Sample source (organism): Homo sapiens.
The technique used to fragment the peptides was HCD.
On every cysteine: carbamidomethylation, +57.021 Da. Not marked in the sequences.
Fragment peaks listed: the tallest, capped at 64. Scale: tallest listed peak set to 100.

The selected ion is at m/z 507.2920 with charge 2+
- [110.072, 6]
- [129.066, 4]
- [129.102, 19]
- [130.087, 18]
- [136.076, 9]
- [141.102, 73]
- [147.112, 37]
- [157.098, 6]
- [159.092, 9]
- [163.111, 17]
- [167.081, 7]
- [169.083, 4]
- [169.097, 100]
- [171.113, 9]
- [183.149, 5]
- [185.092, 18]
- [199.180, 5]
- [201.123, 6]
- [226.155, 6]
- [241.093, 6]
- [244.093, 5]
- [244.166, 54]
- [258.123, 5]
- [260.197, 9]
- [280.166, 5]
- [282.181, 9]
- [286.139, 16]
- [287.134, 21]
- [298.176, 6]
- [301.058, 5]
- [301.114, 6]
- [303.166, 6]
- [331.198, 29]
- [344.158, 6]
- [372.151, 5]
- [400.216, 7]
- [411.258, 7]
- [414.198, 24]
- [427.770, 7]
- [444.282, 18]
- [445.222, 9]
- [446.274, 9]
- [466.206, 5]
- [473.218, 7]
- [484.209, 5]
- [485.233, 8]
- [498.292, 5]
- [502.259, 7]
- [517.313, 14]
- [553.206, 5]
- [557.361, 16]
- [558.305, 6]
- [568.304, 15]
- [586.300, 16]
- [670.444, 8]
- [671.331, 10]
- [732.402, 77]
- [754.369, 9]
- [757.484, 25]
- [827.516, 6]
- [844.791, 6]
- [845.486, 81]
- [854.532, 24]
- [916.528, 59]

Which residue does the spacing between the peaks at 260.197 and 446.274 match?
The difference is 186.077, which corresponds to tryptophan (W), residue mass 186.079.

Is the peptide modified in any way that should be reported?
Negative.

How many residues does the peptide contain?
Length: 9 residues.

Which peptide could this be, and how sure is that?
PAISQAWIK (secure)

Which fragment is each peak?
y1-H2O 129.102
y1-NH3 130.087
a2 141.102
y1 147.112
Imm-W 159.092
b2 169.097
IS internal 201.123
AW internal 258.123
y2 260.197
b3 282.181
SQA internal 287.134
AISQ internal 400.216
y3 446.274
parent-H2O^2 498.292
y4 517.313
b6 568.304
y6 732.402
y7 845.486
y8 916.528

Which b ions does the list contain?
b2, b3 and b6.

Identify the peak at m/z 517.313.
At m/z 517.313 the ion is y4, which denotes the last 4 residues (AWIK), charge 1+.

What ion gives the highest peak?
m/z 169.097 is labelled b2, which refers to the first 2 residues (PA), charge 1+.